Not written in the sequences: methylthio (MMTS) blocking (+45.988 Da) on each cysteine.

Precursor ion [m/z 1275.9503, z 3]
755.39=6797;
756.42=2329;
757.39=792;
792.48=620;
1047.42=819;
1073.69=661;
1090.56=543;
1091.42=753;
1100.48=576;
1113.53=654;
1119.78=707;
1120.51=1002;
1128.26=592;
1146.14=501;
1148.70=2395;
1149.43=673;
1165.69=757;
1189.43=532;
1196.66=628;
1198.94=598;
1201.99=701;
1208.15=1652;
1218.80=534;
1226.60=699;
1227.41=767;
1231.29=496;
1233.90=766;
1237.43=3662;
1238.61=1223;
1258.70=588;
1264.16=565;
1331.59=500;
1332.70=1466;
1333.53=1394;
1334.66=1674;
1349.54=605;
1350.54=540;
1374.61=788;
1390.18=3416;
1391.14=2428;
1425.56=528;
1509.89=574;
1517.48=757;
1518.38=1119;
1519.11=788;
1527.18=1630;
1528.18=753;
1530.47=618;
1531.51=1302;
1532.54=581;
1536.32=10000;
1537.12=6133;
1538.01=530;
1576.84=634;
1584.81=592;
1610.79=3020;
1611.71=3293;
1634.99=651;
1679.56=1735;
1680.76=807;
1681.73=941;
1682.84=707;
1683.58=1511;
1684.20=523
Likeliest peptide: LLELHGEGQGTTITTESGEKVDRPDDYEPPVQESV
Reliability: very likely, 90%
Runners-up: -
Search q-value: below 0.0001; Measured neutral mass: 3824.829 Da; Order not fixed by the main ion series: L1-L4, G6-E7, G8-I13, T14-E16, S17-D22, P24-D26, Y27-E28, P30-E33, S34-V35
Peaks accounted for: 755.39 y7, 756.42 y7 isotope, 792.48 b7, 1047.42 y9, 1073.69 y19++, 1148.70 b22++, 1208.15 b33+++, 1226.60 b23++, 1331.59 b13-H2O, 1332.70 b25++ or b13-NH3, 1349.54 b13, 1350.54 b13 isotope, 1374.61 y12, 1390.18 b26++, 1527.18 b28-H2O++, 1536.32 b28++, 1584.81 b29++, 1610.79 y30++, 1679.56 y31++

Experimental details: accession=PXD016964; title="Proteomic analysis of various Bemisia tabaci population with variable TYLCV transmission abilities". Source species: Bemisia tabaci. The protease here was trypsin. Spectrometer: LTQ Orbitrap Velos. Expect fragment mass errors of up to 0.5 m/z.